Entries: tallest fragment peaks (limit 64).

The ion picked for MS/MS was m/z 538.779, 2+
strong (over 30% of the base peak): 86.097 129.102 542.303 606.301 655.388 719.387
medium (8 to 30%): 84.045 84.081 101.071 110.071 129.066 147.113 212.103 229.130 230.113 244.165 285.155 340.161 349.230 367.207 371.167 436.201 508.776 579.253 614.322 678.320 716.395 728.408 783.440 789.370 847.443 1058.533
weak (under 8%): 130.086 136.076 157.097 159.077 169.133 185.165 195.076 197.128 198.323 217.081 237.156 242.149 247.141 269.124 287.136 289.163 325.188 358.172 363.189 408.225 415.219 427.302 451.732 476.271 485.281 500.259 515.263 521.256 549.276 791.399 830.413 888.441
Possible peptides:
  AGTQLGLM[+15.9949]NR [0.99]
Modifications: oxidation on M8; Chemical formula: C43H77N15O15S; Cleavages seen: 7 of 9; Protein's organism: Sordaria macrospora; Neutral mass: 1075.543 Da; Stretches of unproven order: A1-G2, N9-R10
Fragment assignments: 289.163 y2, 436.201 y3, 549.276 y4, 606.301 y5, 719.387 y6, 847.443 y7, 129.066 b2, 230.113 b3, 358.172 b4, 485.281 y4-64, 542.303 y5-64, 655.388 y6-64, 830.413 y7-17, 212.103 b3-18, 340.161 b4-18, 101.071 a2, 159.077 int(GT), 242.149 int(QL), 269.124 int(GTQ-18), 287.136 int(GTQ), 84.045 imm(Q-17), 86.097 imm(L/I)

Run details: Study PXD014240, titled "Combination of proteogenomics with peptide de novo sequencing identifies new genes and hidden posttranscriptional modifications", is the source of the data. Origin (species): Sordaria macrospora. Conditions of this sample: strain: R19027 (wild type); genotype: wild type; genome: PRJNA391581; material: mycelium; time: 7 days; medium: BMM liquid medium; method: trypsin digestion, pH 8. Proteins were proteolysed with trypsin.